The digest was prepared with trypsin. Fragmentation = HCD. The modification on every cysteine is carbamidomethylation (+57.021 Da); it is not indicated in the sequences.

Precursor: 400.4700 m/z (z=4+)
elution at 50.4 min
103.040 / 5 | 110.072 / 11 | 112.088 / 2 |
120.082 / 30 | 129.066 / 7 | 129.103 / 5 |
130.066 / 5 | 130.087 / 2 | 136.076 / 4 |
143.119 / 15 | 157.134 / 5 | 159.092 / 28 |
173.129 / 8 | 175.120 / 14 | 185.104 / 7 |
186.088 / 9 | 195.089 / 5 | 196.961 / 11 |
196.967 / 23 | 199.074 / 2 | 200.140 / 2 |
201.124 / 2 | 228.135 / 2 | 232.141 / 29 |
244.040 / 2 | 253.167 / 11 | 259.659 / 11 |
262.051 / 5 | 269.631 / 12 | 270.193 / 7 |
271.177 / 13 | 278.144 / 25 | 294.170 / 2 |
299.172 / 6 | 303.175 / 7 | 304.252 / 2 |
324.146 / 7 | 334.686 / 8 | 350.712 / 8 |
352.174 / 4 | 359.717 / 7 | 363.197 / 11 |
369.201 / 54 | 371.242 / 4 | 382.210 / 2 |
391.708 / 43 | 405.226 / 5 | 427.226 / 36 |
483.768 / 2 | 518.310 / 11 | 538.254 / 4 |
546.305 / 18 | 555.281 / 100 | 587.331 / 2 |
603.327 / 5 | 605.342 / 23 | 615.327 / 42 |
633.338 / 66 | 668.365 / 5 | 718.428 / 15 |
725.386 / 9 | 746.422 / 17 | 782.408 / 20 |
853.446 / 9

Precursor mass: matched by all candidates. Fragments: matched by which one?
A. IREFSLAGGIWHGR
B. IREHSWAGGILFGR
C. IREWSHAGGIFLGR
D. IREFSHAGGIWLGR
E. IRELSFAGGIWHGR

Answer: A

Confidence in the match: 99%
Peak identities: y4 555.281, b5 633.338, y3 369.201, y7²⁺ 391.708, b5-H2O 615.327, y8²⁺ 427.226, immonium F 120.082, y2 232.141, immonium W 159.092, y4²⁺ 278.144, a5 605.342, y7 782.408, b4 546.305, b6 746.422, a6 718.428, y1 175.120, y4-NH3²⁺ 269.631, b2-NH3 253.167, immonium H 110.072, y6²⁺ 363.197, a4 518.310, y8 853.446, AGG internal 186.088, y6 725.386, SL-CO internal 173.129, y5²⁺ 334.686, y3²⁺ 185.104, AG internal 129.066, b2 270.193, WH internal 324.146, LAGG internal 299.172, y5 668.365, HG internal 195.089, a3 371.242, y3-NH3 352.174, y4-NH3 538.254, SL internal 201.124, GGI internal 228.135, b3-NH3 382.210, immonium R-NH3 112.088, y9²⁺ 483.768